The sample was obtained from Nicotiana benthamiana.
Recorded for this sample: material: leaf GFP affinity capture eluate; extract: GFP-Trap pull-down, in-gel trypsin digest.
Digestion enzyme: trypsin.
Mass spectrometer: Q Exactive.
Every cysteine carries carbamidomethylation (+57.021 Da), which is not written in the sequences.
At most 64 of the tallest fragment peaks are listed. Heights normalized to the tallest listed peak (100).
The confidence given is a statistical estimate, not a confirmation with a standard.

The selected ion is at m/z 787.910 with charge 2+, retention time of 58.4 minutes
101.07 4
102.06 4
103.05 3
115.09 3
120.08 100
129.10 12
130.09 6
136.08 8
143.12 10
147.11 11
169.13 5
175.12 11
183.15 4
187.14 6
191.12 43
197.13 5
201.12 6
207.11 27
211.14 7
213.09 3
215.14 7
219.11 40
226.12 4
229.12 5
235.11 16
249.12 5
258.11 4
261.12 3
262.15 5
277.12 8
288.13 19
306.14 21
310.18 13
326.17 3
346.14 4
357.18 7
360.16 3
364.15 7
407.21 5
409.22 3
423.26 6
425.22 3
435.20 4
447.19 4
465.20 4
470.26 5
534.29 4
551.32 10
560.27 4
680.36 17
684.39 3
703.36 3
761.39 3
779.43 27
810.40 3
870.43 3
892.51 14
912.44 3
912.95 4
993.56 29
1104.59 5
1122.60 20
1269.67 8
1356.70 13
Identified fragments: y1+ 147.11, y2+ 310.18, y3+ 423.26, y4+ 551.32, y5+ 680.36, y6+ 779.43, y7+ 892.51, y8+ 993.56, y9+ 1122.60, y10+ 1269.67, y11+ 1356.70, b2+ 219.11, b3+ 306.14, y1-H2O+ 129.10, y1-NH3+ 130.09, y4-NH3+ 534.29, y9-H2O+ 1104.59, b3-H2O+ 288.13, a2+ 191.12, int(TI-CO) 187.14, int(TI-H2O) 197.13, int(VE-CO) 201.12, int(SF-CO) 207.11, int(TI) 215.14, int(VE) 229.12, int(SF) 235.11, int(FE-CO) 249.12, int(EQ) 258.11, int(FE) 277.12, int(SFE-H2O) 346.14, int(VEQ) 357.18, int(SFE) 364.15, int(SFET) 465.20, int(IVEQ) 470.26, imm(Q) 101.07, imm(E) 102.06, imm(F) 120.08, imm(Y) 136.08
Best hit: FASFETIVEQLYK
Certainty: confident
Elemental formula: C75H111N15O22 | Explained intensity: 83% | Backbone bonds with an ion: 11 of 12 | Order not fixed by the main ion series: F1-A2